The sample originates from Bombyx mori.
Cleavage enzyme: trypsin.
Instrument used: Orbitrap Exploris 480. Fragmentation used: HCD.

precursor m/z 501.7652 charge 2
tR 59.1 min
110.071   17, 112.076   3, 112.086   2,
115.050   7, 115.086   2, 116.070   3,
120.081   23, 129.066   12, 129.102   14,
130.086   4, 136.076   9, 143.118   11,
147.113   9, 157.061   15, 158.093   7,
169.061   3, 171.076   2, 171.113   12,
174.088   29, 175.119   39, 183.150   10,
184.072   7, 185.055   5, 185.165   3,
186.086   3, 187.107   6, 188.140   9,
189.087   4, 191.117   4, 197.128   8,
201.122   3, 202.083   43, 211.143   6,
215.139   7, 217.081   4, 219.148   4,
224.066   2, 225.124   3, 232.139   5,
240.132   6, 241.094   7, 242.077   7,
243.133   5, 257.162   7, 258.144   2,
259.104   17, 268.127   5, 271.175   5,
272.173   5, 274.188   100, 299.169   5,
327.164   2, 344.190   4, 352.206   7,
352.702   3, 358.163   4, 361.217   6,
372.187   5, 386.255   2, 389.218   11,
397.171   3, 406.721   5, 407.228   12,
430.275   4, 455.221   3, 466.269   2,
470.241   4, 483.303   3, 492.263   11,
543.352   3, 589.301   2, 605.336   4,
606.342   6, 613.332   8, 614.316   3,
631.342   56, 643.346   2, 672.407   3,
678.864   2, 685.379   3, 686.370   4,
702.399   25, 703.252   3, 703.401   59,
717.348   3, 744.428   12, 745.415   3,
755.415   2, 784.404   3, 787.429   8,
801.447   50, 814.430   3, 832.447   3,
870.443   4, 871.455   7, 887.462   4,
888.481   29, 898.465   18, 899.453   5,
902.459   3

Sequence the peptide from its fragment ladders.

A precursor at m/z 501.7652 with charge 2+ means a neutral mass of 1001.516 Da.

y series, read from the C-terminus, beginning at water plus a proton (19.018):
y1 175.119: +156.101 = R
y2 274.188: +99.069 = V
y3 389.218: +115.030 = D
y5 631.342: +242.124 = a gap (could be E + L/I, or K + N, in either order)
y6 744.428: +113.086 = L/I
y7 801.447: +57.019 = G
y8 888.481: +87.034 = S
Interval from the last y ion to the full peptide (MH+): 114.04 = N

The b series is read from the N-terminus and starts from a proton (1.007):
b2 202.083: +201.076 = a gap (could be N + S, in either order)
b3 259.104: +57.021 = G
b4 372.187: +113.083 = L/I
b6 614.316: +242.129 = a gap (could be E + L/I, or K + N, in either order)
Remaining mass between the last b ion and MH+ - H2O: 370.20 = an unresolved gap

So far the sequence reads NSGL<gap 242.129>DVR, with masses in place of the unread parts. L = Leu or Ile.

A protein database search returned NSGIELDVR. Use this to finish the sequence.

242.129 Da is EL, whose residues add up to 242.127.
The whole peptide comes to 1001.514 Da, against 1001.516 measured.

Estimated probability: 0.99
Labelled peaks: 274.188 y2, 631.342 y5, 801.447 y7, 202.083 b2, 175.119 y1, 174.088 a2, 888.481 y8, 259.104 b3, 171.113 int. GI, 744.428 y6, 143.118 int. GI-CO, 389.218 y3, 613.332 y5-H2O, 184.072 b2-H2O, 242.077 b3-NH3, 257.162 y2-NH3, 241.094 b3-H2O, 158.093 y1-NH3, 871.455 y8-NH3, 215.139 int. IE-CO, 240.132 int. SGI-H2O, 243.133 int. IE, 185.055 b2-NH3, 372.187 b4, 358.163 int. ELD, 225.124 int. IE-H2O, 614.316 b6, 112.086 imm(R-NH3), 258.144 int. SGI
Probable second peptide in the scan: TDDELAALR/2 at m/z 502.26, with 217.081 b2, 430.275 y4, 672.407 y6, 787.429 y7, 902.459 y8